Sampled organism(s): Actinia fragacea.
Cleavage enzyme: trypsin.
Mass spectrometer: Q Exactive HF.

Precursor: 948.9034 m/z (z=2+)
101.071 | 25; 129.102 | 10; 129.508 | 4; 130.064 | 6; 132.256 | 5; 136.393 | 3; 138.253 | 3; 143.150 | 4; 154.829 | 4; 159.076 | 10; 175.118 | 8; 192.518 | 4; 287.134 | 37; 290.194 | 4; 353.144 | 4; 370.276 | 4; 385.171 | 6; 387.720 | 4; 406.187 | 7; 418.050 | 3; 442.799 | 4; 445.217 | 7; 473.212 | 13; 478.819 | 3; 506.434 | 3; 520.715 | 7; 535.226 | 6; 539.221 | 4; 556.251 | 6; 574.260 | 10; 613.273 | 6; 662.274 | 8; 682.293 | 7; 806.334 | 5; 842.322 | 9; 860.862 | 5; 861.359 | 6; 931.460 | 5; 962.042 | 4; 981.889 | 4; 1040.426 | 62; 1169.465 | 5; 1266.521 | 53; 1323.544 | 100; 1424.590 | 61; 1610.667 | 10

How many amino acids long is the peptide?
16 amino acid residues.

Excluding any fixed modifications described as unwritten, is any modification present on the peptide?
Yes, it carries carbamidomethylation on C11 and carbamidomethylation on C14.

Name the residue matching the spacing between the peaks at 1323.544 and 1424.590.
A difference of 101.046 is observed; it matches threonine (T), residue mass 101.048.

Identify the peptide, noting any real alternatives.
TGQWTGPEPTC(cam)FEC(cam)AR, 0.99

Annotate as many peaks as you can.
1323.544 = y11, 1040.426 = y8, 1424.590 = y12, 1266.521 = y10, 287.134 = b3, 101.071 = imm Q, 473.212 = b4, 1610.667 = y13, 159.076 = b2, 574.260 = b5, 842.322 = y6, 662.274 = y11²⁺, 175.118 = y1, 520.715 = y8²⁺, 406.187 = y3, 445.217 = a4, 682.293 = y5, 385.171 = int TGPE, 861.359 = y14-NH3²⁺, 535.226 = y4, 556.251 = b5-H2O, 613.273 = b6-H2O, 1169.465 = y9, 860.862 = y14-H2O²⁺

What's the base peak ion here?
The peak at m/z 1323.544 is y11: the last 11 residues (GPEPTCFECAR), charge 1+.

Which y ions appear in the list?
y1, y3, y4, y5, y6, y8, y9, y10, y11, y12 and y13.